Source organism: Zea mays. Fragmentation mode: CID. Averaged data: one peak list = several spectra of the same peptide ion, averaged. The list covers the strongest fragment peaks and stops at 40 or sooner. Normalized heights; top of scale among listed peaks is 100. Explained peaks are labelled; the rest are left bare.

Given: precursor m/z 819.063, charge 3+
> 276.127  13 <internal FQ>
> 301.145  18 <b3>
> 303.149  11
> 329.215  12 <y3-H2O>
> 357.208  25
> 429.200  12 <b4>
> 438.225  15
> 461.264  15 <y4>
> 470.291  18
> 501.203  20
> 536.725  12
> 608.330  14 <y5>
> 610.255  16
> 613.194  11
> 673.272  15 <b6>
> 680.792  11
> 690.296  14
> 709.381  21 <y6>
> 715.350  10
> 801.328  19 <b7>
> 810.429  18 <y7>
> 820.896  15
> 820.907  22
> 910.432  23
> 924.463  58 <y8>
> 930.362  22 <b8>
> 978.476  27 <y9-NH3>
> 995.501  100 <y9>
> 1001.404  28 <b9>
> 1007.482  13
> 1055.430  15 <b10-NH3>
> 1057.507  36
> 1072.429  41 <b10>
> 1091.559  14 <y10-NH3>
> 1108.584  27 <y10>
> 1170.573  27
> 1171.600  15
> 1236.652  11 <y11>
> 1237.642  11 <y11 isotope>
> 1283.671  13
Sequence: NSVQEDQEAAFQIANTTFNSLK
Confidence in the match: firm, 99%
PTMs: none; Calculated monoisotopic mass: 2454.1663 Da; Matched intensity: 61%